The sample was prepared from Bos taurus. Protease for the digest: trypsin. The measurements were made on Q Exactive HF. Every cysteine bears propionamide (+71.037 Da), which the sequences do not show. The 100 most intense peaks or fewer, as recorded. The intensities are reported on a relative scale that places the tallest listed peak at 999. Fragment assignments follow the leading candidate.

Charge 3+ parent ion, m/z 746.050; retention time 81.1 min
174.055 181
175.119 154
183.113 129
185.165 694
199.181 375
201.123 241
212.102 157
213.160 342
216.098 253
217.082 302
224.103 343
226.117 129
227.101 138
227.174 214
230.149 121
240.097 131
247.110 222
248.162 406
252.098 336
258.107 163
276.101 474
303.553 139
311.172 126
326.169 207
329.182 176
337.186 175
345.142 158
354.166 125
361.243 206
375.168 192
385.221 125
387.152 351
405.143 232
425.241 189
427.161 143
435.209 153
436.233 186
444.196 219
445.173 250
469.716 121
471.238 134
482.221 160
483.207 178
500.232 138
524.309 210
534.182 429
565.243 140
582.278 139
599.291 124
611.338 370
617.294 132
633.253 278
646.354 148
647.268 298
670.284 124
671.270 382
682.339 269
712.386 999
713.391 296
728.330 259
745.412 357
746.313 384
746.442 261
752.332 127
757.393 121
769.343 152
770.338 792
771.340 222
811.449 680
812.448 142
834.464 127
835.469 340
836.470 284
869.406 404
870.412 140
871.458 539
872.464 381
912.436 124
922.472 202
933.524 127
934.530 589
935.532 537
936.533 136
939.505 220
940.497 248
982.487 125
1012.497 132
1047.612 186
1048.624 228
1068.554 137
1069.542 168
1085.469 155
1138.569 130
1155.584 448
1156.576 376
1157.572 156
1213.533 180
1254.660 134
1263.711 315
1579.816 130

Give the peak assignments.
248.162 y2+, 361.243 y3+, 524.309 y4+, 611.338 y5+, 712.386 y6+, 811.449 y7+, 939.505 y8+, 1068.554 y9+, 1155.584 y10+, 1254.660 y11+, 1579.816 y14+, 1012.497 y18++, 213.160 b2+, 425.241 b4+, 982.487 b9+, 230.149 y2-H2O+, 1138.569 y10-NH3+, 185.165 a2+, 311.172 int. QVT-H2O, 326.169 int. PEV, 329.182 int. QVT, 345.142 int. SEQ, 445.173 int. PN[+0.9840]MT, 671.270 int. PN[+0.9840]MTPE, 713.391 y6+ 13C, 812.448 y7+ 13C

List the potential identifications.
LVPN[+0.9840]MTPEVVSEQVTSYLTK (secure)